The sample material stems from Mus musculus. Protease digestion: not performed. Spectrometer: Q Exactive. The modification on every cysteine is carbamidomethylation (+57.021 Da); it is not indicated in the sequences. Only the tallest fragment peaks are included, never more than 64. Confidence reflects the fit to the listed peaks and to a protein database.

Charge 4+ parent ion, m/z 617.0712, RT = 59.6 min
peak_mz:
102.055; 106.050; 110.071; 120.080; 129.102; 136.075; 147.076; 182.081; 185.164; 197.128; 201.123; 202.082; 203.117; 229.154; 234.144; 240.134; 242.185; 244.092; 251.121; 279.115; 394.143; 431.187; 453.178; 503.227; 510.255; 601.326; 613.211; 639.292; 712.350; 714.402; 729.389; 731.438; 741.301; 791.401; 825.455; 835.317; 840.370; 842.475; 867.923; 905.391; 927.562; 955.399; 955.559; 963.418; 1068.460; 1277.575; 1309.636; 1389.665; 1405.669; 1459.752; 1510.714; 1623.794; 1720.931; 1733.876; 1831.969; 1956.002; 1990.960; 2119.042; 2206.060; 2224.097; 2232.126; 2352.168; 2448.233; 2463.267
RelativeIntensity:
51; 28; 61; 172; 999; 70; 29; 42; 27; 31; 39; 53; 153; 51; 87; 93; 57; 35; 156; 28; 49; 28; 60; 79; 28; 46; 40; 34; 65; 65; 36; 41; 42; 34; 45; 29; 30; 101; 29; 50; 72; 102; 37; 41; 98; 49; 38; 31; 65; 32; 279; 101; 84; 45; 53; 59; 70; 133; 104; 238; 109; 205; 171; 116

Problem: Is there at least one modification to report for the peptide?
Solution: No, none to report.

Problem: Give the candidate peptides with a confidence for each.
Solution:
- IKKTQDQISNIKYHEEFEKS, 99%

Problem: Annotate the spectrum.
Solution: 106.050 -> y1; 234.144 -> y2; 510.255 -> y4; 639.292 -> y5; 905.391 -> y7; 1068.460 -> y8; 1309.636 -> y10; 712.350 -> y11 2+; 1510.714 -> y12; 1623.794 -> y13; 2224.097 -> y18; 2352.168 -> y19; 242.185 -> b2; 714.402 -> b6; 842.475 -> b7; 955.559 -> b8; 1956.002 -> b16; 2232.126 -> b18; 1405.669 -> y11-H2O; 1733.876 -> y14-H2O; 867.923 -> y14-NH3 2+; 2206.060 -> y18-H2O; 825.455 -> b7-NH3; 927.562 -> a8; 201.123 -> internal-IS; 202.082 -> internal-SN; 244.092 -> internal-QD; 102.055 -> immonium E; 110.071 -> immonium H; 120.080 -> immonium F; 136.075 -> immonium Y

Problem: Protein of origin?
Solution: LIM and SH3 domain protein 1 (Lasp1, Q61792), residues 110 to 129.

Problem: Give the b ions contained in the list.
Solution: b2, b6, b7, b8, b16 and b18.

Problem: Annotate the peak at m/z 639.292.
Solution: m/z 639.292 is y5: the last 5 residues (EFEKS), charge 1+.

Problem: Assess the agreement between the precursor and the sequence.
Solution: Taking 617.0722 as the calculated m/z, the error equals -1.7 ppm.